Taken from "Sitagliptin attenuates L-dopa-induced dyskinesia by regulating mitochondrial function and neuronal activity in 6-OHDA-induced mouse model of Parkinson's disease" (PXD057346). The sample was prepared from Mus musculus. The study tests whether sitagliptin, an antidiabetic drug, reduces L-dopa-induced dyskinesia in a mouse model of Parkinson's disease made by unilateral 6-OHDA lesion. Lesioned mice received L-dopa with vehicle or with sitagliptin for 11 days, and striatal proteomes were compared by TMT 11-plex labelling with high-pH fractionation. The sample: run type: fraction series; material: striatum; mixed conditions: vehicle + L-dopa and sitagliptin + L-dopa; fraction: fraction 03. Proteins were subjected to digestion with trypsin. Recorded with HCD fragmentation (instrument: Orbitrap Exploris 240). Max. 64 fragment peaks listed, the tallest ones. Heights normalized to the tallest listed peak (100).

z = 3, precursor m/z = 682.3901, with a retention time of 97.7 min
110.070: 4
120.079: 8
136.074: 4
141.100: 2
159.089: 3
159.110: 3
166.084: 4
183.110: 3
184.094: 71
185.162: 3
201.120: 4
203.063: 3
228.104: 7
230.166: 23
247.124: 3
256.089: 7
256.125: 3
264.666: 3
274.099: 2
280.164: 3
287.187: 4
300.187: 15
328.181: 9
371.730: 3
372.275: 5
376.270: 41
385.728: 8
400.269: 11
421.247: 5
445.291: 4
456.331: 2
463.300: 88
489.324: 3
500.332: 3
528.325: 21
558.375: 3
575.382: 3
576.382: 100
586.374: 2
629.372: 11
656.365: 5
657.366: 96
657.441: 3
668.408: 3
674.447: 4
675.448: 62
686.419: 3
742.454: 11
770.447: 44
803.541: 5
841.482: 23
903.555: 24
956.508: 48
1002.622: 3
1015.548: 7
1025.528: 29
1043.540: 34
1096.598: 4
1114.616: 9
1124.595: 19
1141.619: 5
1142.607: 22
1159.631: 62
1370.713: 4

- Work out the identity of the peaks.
  376.270: y1 | 463.300: y2 | 576.382: y3 | 675.448: y4 | 903.555: y5 | 1002.622: y6 | 287.187: b1 | 400.269: b2 | 528.325: b3 | 657.366: b4 | 770.447: b5 | 841.482: b6 | 956.508: b7 | 1043.540: b8 | 1142.607: b9 | 1370.713: b10 | 445.291: y2-H2O | 558.375: y3-H2O | 657.441: y4-H2O | 1025.528: b8-H2O | 1124.595: b9-H2O | 372.275: a2 | 500.332: a3 | 629.372: a4 | 742.454: a5 | 1015.548: a8 | 1114.616: a9 | 183.110: int LS-H2O | 201.120: int LS | 203.063: int DS | 256.089: int ADS-H2O | 274.099: int ADS | 300.187: int VLS | 328.181: int VK[Succinyl] | 230.166: cleaved tag

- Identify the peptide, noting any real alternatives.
  [TMT6plex]-GIQEIADSVK[Succinyl]VLSK[TMT6plex], 0.90

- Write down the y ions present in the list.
  y1, y2, y3, y4, y5 and y6.